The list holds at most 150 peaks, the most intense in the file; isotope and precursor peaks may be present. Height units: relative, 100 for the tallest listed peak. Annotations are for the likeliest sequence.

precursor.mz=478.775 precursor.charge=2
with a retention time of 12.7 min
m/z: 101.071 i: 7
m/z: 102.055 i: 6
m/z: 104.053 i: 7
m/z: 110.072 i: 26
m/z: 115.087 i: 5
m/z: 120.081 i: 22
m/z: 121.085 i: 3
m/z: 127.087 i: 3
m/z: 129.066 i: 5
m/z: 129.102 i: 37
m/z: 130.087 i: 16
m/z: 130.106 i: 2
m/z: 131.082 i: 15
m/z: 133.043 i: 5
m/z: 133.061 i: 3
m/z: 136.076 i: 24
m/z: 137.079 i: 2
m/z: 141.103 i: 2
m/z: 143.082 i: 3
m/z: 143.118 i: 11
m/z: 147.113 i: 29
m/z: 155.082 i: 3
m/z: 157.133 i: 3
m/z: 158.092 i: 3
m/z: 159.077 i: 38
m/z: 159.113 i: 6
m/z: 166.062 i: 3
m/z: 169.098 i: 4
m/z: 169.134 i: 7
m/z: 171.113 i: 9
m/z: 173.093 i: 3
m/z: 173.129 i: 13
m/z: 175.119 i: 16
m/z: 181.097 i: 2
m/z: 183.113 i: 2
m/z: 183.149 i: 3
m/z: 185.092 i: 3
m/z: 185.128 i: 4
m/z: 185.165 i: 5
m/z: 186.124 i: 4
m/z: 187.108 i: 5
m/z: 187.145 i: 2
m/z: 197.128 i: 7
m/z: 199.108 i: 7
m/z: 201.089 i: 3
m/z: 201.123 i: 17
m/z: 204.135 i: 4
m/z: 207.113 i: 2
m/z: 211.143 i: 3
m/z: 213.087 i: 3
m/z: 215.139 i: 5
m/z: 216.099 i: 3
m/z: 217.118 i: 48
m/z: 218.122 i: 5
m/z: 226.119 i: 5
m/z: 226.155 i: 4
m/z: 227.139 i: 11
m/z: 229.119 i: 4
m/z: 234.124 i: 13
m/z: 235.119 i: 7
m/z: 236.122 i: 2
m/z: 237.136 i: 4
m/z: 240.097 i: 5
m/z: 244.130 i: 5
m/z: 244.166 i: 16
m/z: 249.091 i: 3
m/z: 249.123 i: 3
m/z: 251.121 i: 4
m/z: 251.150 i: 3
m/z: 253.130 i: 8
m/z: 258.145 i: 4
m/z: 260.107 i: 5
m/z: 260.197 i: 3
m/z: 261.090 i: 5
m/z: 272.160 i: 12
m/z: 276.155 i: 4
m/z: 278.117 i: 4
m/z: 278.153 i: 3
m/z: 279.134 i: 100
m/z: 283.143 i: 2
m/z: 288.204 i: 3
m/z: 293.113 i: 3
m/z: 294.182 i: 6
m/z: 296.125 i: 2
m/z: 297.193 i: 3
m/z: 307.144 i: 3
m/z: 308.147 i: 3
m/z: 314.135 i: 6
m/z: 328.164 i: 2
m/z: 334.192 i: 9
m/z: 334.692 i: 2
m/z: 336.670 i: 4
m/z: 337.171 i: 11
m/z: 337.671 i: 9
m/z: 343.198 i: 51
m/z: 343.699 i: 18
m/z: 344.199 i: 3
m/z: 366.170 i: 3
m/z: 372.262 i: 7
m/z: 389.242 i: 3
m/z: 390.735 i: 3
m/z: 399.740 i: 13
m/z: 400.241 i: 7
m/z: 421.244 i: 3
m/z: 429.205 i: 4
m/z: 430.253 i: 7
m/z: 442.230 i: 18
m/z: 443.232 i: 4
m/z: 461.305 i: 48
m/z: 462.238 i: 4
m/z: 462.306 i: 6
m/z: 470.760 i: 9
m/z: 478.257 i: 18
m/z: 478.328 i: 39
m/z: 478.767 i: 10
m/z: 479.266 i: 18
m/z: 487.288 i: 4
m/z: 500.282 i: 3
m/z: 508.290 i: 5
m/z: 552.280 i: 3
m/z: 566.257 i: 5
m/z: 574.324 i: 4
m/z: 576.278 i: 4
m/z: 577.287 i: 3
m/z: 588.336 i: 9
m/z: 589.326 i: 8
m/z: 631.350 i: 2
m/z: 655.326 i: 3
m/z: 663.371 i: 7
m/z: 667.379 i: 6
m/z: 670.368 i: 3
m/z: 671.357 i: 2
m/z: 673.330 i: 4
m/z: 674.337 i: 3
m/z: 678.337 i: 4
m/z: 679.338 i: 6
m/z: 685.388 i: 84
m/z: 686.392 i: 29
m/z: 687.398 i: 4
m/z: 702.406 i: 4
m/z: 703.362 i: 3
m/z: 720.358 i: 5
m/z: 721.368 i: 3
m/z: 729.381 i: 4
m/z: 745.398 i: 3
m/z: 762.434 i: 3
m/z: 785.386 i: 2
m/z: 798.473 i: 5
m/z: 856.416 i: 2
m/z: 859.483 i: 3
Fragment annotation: 147.113 -> y1+ +K, 244.166 -> y2+ +P, 372.262 -> y3+ +K, 487.288 -> y4+ +D, 588.336 -> y5+ +T, 685.388 -> y6+ +P, 343.198 -> y6++, 798.473 -> y7+ +L, 399.740 -> y7++, 159.077 -> b2+ +SA, 272.160 -> b3+ +L, 129.102 -> y1-H2O+, 130.087 -> y1-NH3+, 226.155 -> y2-H2O+, 227.139 -> y2-NH3+, 667.379 -> y6-H2O+, 334.192 -> y6-H2O++, 390.735 -> y7-H2O++, 131.082 -> a2+, 296.125 -> int(PTD-H2O), 314.135 -> int(PTD), 442.230 -> int(PTDK), 130.106 -> y1-H2O+ isotope, 334.692 -> y6-H2O++ isotope, 343.699 -> y6++ isotope, 344.199 -> y6++ 2nd isotope, 400.241 -> y7++ isotope, 443.232 -> int(PTDK) isotope, 686.392 -> y6+ isotope, 687.398 -> y6+ 2nd isotope
Assignment: SALPTDKPK (99%)
Mods: none
Elemental formula: C42H73N11O14
Calculated monoisotopic mass: 955.5338 Da
Matched intensity: 35%
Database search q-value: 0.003
Precursor neutral mass: 955.535 Da

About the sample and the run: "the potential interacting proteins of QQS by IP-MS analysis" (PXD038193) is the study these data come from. Sample origin: Arabidopsis thaliana. Anthers at flower stages 12-15 were collected; proteins were immunoprecipitated via the FLAG or GFP tag and analysed by LC-MS/MS on an LTQ instrument. The sample: material: anthers; time: flower stage 12-15; genotype: wild type; extract: anti-FLAG immunoprecipitation. Digestion protease: trypsin. The peptide ions were fragmented by HCD; the mass spectrometer was LTQ.